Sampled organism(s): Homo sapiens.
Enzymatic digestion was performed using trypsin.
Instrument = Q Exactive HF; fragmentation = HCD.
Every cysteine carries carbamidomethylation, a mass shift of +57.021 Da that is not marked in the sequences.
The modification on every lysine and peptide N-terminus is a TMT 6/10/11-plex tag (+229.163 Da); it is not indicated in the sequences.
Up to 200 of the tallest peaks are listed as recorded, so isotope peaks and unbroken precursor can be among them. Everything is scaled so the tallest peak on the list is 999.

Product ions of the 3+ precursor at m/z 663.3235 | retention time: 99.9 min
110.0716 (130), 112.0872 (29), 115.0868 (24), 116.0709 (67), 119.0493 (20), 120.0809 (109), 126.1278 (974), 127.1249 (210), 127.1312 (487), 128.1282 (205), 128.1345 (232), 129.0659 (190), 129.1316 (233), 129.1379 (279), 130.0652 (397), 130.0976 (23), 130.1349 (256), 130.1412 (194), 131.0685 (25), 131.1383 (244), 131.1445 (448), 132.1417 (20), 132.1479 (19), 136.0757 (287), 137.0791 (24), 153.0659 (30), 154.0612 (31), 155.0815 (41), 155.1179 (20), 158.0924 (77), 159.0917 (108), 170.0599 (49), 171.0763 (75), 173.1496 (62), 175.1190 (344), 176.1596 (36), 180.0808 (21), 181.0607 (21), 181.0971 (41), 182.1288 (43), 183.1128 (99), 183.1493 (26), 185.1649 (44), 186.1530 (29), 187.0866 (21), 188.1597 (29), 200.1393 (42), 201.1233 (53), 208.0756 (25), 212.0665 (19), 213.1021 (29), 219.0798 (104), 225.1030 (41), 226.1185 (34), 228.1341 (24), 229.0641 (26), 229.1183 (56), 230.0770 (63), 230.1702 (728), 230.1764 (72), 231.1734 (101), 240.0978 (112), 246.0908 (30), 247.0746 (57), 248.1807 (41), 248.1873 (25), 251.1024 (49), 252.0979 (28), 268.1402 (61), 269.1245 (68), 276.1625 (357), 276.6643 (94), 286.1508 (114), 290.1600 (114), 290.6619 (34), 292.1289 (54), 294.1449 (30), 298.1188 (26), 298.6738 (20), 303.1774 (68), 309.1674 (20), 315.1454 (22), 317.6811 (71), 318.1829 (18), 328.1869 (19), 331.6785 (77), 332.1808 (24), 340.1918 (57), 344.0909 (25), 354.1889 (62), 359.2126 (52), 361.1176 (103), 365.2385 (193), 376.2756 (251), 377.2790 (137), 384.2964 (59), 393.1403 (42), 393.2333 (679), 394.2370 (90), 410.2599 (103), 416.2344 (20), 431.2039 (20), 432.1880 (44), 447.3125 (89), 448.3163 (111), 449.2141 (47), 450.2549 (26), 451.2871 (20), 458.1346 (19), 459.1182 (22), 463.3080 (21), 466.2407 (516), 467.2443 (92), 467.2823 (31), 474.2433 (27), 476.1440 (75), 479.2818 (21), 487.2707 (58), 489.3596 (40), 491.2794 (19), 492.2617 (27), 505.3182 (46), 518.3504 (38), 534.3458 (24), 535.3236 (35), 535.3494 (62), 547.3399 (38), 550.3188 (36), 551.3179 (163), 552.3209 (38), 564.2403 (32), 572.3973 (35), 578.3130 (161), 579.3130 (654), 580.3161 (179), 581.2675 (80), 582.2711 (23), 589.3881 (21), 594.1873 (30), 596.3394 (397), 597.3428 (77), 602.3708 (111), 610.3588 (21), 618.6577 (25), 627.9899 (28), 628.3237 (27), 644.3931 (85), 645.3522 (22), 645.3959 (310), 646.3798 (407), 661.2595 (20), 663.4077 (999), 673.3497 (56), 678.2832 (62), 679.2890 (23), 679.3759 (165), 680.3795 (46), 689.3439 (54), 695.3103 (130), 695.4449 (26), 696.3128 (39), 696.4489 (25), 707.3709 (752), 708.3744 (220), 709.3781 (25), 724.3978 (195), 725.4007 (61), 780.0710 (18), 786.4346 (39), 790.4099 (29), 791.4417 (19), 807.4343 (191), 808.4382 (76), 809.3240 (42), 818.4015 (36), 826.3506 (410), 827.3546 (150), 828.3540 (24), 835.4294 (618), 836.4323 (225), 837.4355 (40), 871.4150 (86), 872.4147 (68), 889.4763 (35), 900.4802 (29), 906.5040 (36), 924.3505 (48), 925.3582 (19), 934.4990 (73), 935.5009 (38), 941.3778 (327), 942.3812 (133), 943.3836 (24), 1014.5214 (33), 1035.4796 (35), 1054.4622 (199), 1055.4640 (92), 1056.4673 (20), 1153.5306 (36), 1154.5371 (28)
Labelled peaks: immonium R-NH3 (112.09), tag reporter (126.13), tag reporter (127.12), tag reporter (127.13), tag reporter (128.13), tag reporter (128.13), tag reporter (129.13), tag reporter (129.14), tag reporter (130.13), tag reporter (130.14), tag reporter (131.14), tag reporter (131.14), tag reporter isotope (132.14), tag reporter isotope (132.15), immonium Y (136.08), immonium Y isotope (137.08), y1-NH3 (158.09), immonium W (159.09), y1 (175.12), int. QV-CO (200.14), int. ID-CO (201.12), int. DM-CO (219.08), int. QV (228.13), int. ID (229.12), int. ND (230.08), intact tag (230.17), intact tag isotope (231.17), int. MN (246.09), int. DM (247.07), y2-NH3 (286.15), int. YQ (292.13), y2 (303.18), int. WQ (315.15), int. VID (328.19), int. DMN (361.12), a1 (365.24), int. NDY (393.14), b1 (393.23), b1 isotope (394.24), y3-NH3 (449.21), y3 (466.24), y3 isotope (467.24), int. DMND (476.14), a2 (551.32), a2 isotope (552.32), y4-NH3 (564.24), b2 (579.31), b2 isotope (580.32), y4 (581.27), y4 isotope (582.27), y5-NH3 (678.28), y5-NH3 isotope (679.29), a3 (679.38), a3 isotope (680.38), y5 (695.31), y5 isotope (696.31), b3 (707.37), b3 isotope (708.37), b3 2nd isotope (709.38), a4 (807.43), a4 isotope (808.44), y6-NH3 (809.32), b4-NH3 (818.40), y6 (826.35), y6 isotope (827.35), y6 2nd isotope (828.35), b4 (835.43), b4 isotope (836.43), b4 2nd isotope (837.44), a5 (906.50), y7-NH3 (924.35), y7-NH3 isotope (925.36), b5 (934.50), b5 isotope (935.50), y7 (941.38), y7 isotope (942.38), y7 2nd isotope (943.38), y8 (1054.46), y8 isotope (1055.46), y8 2nd isotope (1056.47), y9 (1153.53), y9 isotope (1154.54)
Best match: YWQQVIDMNDYQR
Confidence in the match: very high
Competing matches: none in contention
Modifications: only the fixed ones
Formula: C86[13C]4H131N22[15N]O26S
Theoretical neutral mass: 1986.9461 Da
Precursor error: +1.3 ppm
Intensity explained: 62%
From protein: UDP-glucose 6-dehydrogenase (UGDH, O60701)
Protein positions: 299-311
Observed mass: 1986.949 Da
Order taken from the database: none